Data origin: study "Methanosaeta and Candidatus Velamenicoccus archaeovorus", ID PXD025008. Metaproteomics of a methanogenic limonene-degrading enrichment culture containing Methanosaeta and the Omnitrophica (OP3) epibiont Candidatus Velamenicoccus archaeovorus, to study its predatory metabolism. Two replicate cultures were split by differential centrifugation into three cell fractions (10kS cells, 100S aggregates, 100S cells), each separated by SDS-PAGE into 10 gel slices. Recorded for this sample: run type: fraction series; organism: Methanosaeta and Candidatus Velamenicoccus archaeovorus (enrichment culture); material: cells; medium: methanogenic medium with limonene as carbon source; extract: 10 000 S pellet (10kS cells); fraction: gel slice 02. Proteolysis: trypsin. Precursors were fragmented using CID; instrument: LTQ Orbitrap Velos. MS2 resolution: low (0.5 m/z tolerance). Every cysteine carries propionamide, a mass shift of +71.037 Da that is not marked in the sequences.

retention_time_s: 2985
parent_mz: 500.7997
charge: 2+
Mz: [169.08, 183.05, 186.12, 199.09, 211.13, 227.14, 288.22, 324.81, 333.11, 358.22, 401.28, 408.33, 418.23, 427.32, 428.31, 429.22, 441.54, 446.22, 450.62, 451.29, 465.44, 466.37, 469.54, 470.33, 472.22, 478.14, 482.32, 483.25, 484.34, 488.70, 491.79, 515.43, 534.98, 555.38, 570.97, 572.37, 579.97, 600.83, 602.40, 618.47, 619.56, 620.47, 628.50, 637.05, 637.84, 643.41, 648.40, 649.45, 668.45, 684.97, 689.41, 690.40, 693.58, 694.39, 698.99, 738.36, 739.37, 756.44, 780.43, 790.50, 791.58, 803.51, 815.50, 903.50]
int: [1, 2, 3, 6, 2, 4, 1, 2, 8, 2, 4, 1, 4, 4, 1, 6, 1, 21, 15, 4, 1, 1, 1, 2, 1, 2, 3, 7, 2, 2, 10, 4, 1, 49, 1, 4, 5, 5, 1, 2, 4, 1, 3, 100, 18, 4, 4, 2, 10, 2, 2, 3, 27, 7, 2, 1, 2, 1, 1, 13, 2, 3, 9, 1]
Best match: ANFIPALVR
Certainty: moderate, 80%
Alternatives: n/a
Peak identities: b(2) (186.12) | b(3) (333.11) | a(4) (418.23) | b(4)-NH3 (429.22) | b(4) (446.22) | prec-H2O++ (491.79) | y(5) (555.38) | y(6) (668.45) | y(7) (815.50)